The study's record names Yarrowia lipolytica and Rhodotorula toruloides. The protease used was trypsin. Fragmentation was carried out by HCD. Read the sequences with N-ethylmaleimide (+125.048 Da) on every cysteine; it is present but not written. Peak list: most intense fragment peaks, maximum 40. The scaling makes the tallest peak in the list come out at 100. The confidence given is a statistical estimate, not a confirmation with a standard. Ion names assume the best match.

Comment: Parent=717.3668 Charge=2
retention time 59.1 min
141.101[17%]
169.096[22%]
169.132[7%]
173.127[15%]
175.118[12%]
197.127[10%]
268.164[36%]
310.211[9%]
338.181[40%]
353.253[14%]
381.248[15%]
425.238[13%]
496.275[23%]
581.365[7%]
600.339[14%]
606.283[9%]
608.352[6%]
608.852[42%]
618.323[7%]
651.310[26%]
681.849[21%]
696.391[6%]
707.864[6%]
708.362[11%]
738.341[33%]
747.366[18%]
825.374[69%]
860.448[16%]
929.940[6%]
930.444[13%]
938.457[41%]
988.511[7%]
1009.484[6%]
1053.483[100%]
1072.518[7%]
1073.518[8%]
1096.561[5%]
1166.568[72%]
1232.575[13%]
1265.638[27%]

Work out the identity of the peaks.
175.118 = y1 +R; 338.181 = y2 +Y; 651.310 = y5 +PTD; 738.341 = y6 +S; 825.374 = y7 +S; 938.457 = y8 +L; 1053.483 = y9 +D; 1166.568 = y10 +I; 1265.638 = y11 +V; 681.849 = y12(2+) +P; 169.096 = b2 +AP; 268.164 = b3 +V; 381.248 = b4 +I; 496.275 = b5 +D; 696.391 = b7 +LS; 141.101 = a2; 353.253 = a4; 708.362 = p-H2O(2+); 169.132 = PV-CO internal; 197.127 = PV internal; 310.211 = PVI internal; 425.238 = PVID internal

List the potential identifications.
APVIDLSSPTDYR, secure

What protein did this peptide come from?
FGENESH: predicted gene_2.654 protein (FGENESH: predicted gene_2.654, A0A0K3C7E4, Rhodotorula toruloides), residues 697 to 709 (other genes whose proteins hold it: 3).

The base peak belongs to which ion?
What appears at m/z 1053.483 is y9, namely the last 9 residues (DLSSPTDYR), charge 1+.

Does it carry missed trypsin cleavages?
Missed cleavages: none.

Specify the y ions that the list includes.
y1, y2, y5, y6, y7, y8, y9, y10, y11 and y12.